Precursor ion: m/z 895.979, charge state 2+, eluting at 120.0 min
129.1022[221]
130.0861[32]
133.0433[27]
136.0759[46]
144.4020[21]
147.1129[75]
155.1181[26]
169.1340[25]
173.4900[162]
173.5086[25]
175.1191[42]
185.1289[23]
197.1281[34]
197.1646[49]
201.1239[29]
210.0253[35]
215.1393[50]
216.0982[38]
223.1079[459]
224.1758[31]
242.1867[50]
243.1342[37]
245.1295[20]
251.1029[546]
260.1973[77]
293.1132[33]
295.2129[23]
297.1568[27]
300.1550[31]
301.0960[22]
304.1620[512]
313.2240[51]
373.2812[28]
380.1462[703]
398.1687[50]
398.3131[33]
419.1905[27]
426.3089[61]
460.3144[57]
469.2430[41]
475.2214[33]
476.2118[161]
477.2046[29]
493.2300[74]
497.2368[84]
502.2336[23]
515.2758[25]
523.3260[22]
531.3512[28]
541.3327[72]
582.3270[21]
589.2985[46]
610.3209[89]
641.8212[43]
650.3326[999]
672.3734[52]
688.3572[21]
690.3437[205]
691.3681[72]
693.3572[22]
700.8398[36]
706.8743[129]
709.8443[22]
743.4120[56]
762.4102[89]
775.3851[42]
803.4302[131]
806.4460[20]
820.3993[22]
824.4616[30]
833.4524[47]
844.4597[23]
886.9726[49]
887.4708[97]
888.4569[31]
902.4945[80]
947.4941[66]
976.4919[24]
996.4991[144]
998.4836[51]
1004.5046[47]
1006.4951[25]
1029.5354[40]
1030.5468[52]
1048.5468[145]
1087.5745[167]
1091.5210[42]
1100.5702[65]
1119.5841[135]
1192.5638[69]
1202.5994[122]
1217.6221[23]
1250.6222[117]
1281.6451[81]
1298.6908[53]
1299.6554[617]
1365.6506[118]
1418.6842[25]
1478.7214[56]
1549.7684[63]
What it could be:
* KLALDMATNAAC(cam)ASLLK, firm
Intensity explained: 25%
Bond coverage: 15 of 16
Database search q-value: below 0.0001
Protein: Osteoclast-stimulating factor 1 (Ostf1, Q62422)
Species: Mus musculus
Neutral mass: 1789.943 Da
Order not fixed by the main ion series: K1-L2
Explained peaks: 129.1022 (y1-H2O); 1048.5468 (y10); 1119.5841 (y11); 1365.6506 (y13); 1250.6222 (y12); 887.4708 (prec-NH3++); 762.4102 (y7); 260.1973 (y2); 147.1129 (y1); 541.3327 (b5); 947.4941 (y9); 1100.5702 (b11); 1549.7684 (y15); 426.3089 (b4); 460.3144 (y4); 743.4120 (b7); 1478.7214 (y14); 672.3734 (b6); 1030.5468 (y10-H2O); 313.2240 (b3); 242.1867 (b2); 886.9726 (prec-H2O++); 833.4524 (y8); 775.3851 (y15++); 1029.5354 (b10); 700.8398 (b14-H2O++); 398.3131 (a4); 130.0861 (y1-NH3); 224.1758 (b2-H2O); 300.1550 (int. ALD); 531.3512 (y5); 373.2812 (y3); 133.0433 (immonium C(cam)); 1418.6842 (b14); 515.2758 (b10++); 295.2129 (b3-H2O); 844.4597 (b8); 709.8443 (b14++); 523.3260 (b5-H2O)

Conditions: organism=Mus musculus. Cells lysed in 4% sodium deoxycholate, reduced with DTT, alkylated with iodoacetamide, trypsin digested overnight, SDC removed by TFA precipitation, desalted on Oasis HLB µElution plate; LC-MS/MS on Orbitrap Fusion Lumos. The sample was digested using trypsin. Run on Orbitrap Fusion Lumos, fragmented with HCD.